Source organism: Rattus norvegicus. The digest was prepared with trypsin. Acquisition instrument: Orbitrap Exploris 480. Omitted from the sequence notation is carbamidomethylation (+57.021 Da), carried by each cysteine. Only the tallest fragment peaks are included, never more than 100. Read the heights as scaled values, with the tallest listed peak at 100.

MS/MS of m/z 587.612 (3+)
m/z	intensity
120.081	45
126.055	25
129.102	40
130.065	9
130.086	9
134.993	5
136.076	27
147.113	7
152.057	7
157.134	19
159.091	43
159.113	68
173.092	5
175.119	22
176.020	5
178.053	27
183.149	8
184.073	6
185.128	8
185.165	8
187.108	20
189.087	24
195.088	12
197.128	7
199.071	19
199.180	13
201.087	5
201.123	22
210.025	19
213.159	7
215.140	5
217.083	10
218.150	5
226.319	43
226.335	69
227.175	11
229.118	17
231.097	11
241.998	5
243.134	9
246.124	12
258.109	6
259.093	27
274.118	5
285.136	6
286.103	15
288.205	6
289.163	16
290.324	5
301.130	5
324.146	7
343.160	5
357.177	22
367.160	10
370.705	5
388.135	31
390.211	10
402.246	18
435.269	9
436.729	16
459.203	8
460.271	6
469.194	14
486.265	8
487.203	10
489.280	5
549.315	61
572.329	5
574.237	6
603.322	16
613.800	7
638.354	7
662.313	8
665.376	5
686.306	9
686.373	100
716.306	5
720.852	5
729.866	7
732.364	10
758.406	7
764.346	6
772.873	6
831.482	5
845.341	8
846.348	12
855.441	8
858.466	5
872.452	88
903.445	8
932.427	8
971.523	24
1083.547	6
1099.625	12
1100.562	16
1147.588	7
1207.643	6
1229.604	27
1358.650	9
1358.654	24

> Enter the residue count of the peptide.
Number of residues: 14.

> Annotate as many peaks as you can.
mz,ion
289.163,y2
402.246,y3
549.315,y4
686.373,y5
872.452,y6
436.729,y6^2+
971.523,y7
486.265,y7^2+
1100.562,y8
1229.604,y9
1358.650,y10
772.873,y12^2+
217.083,b2
1083.547,y8-17
720.852,y11-17^2+
199.071,b2-18
286.103,b3-18
189.087,a2
388.135,internal EEE
487.203,internal VEEE
120.081,imm F
159.091,imm W

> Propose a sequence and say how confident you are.
ESSVEEEVWHFLRN (high)